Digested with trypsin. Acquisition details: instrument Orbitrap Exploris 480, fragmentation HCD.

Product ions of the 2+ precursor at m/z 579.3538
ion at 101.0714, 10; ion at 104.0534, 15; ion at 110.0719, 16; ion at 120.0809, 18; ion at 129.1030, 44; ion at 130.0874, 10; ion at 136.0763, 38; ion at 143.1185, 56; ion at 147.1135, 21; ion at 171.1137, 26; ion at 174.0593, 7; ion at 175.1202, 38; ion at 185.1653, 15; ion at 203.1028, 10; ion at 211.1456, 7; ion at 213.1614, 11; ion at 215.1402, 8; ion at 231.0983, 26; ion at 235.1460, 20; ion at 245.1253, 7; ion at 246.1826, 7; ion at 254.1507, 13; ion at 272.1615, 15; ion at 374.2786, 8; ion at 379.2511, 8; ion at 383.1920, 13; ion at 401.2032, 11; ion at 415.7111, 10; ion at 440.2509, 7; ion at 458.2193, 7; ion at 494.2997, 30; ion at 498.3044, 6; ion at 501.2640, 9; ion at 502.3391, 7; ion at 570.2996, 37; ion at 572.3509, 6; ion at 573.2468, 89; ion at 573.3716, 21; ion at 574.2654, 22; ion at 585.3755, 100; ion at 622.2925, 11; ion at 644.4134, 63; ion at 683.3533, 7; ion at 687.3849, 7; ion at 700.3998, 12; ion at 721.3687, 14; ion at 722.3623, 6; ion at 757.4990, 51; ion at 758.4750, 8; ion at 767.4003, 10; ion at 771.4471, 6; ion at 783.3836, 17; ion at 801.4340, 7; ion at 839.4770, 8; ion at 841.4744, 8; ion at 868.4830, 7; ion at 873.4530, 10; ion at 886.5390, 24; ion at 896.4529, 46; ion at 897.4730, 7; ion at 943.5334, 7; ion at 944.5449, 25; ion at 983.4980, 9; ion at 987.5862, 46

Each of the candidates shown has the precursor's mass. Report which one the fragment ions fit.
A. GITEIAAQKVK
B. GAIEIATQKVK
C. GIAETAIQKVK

A, namely GITEIAAQKVK.

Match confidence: 99%
Interpreted peaks: 101.0714 is immonium Q, 129.1030 is y1-H2O, 130.0874 is y1-NH3, 143.1185 is a2, 147.1135 is y1, 171.1137 is b2, 246.1826 is y2, 254.1507 is b3-H2O, 272.1615 is b3, 374.2786 is y3, 379.2511 is y7++, 383.1920 is b4-H2O, 401.2032 is b4, 494.2997 is y9++, 502.3391 is y4, 573.3716 is y5, 644.4134 is y6, 757.4990 is y7, 767.4003 is b8-NH3, 886.5390 is y8, 987.5862 is y9